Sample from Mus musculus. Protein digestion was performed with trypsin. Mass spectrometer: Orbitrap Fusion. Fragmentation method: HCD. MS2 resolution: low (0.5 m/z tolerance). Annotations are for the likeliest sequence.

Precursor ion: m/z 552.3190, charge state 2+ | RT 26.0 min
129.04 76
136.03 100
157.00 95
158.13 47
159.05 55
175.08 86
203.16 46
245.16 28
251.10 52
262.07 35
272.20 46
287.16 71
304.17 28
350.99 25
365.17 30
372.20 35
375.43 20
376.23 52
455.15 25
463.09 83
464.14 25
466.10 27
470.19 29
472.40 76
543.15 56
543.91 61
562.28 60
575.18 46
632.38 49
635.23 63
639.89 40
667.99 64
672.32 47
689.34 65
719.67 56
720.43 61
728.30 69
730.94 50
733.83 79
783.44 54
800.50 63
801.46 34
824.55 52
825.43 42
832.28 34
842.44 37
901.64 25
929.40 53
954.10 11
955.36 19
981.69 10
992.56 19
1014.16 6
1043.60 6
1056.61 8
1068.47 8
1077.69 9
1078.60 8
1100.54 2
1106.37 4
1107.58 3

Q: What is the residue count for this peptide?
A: 9 residues long.

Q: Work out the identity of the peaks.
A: 175.08 y1 +R, 262.07 y2 +S, 375.43 y3 +L, 472.40 y4 +P, 672.32 y6 +SL, 800.50 y7 +Q, 304.17 b2 +FR, 632.38 b5 +QSL, 842.44 b7 +PL, 929.40 b8 +S, 245.16 y2-NH3, 455.15 y4-NH3, 287.16 b2-NH3, 543.15 parent-H2O++, 801.46 y7 isotope

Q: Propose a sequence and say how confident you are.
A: FRQSLPLSR (0.99)

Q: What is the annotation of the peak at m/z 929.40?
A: m/z 929.40 represents b8, namely the first 8 residues (FRQSLPLS), charge 1+.

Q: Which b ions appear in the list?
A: b2, b5, b7 and b8.

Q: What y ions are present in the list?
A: y1, y2, y3, y4, y6 and y7.

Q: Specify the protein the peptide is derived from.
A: SRC kinase signaling inhibitor 1 (Srcin1, Q9QWI6), residues 230 to 238.